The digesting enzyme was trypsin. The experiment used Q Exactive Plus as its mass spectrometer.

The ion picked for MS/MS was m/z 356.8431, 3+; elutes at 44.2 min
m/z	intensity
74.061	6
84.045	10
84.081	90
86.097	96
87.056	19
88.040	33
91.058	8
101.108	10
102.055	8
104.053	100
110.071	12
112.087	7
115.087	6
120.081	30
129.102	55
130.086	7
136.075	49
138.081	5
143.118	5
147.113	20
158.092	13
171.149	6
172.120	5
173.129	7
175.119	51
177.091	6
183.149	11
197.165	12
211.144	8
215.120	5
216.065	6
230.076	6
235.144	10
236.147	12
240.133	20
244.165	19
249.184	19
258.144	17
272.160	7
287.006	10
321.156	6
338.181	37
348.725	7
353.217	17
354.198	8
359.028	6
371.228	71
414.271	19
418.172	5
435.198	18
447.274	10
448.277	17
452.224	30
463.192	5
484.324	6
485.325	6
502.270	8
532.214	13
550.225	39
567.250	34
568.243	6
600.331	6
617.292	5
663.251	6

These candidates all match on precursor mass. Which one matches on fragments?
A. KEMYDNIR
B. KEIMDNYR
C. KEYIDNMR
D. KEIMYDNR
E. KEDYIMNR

B = KEIMDNYR. Matched b and y ion counts: 2 for A, 8 for B, 2 for C, 5 for D and 2 for E.

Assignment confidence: 99%
Assigned peaks: 104.053 M immonium | 86.097 L/I immonium | 84.081 K-NH3 immonium | 371.228 b3 | 175.119 y1 | 136.075 Y immonium | 550.225 y4-NH3 | 338.181 y2 | 567.250 y4 | 88.040 D immonium | 452.224 y3 | 240.133 b2-H2O | 87.056 N immonium | 435.198 y3-NH3 | 258.144 b2 | 353.217 b3-H2O | 158.092 y1-NH3 | 101.108 a1 | 84.045 E-H2O immonium | 102.055 E immonium | 354.198 b3-NH3 | 502.270 b4 | 112.087 R-NH3 immonium | 321.156 y2-NH3 | 230.076 internal-DN | 617.292 b5